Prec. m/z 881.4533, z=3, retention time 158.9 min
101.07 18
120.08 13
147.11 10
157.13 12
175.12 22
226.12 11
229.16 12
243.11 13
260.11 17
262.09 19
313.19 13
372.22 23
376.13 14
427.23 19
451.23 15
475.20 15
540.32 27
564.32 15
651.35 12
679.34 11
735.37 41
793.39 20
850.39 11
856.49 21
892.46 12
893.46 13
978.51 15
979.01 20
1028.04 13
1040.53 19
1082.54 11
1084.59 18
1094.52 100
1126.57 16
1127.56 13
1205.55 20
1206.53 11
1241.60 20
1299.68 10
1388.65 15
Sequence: TC[Carbamidomethyl]NVLVALEQQSPDIAQGVH[Carbamidomethyl]LHR (doubtful, 15%); else TC[Carbamidomethyl]NVLVALEQQSPDIAQGVHLH[Carbamidomethyl]R (doubtful, 15%)
The doubt is over which residue is modified.
Precursor neutral mass: 2641.338 Da
Identified fragments, assuming the first: y1 = 175.12, y17(2+) M+1 = 979.01, b2 = 262.09, y19(2+) = 1084.59, imm. Q = 101.07, y17(2+) = 978.51, b4 = 475.20, b3 = 376.13, y18(2+) = 1028.04

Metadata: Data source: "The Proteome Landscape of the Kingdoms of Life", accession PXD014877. Sample details: organism: Gallus gallus; fraction: high-pH fraction 7. Proteins were subjected to digestion with trypsin. The peptide ions were fragmented by HCD; the mass spectrometer was Q Exactive.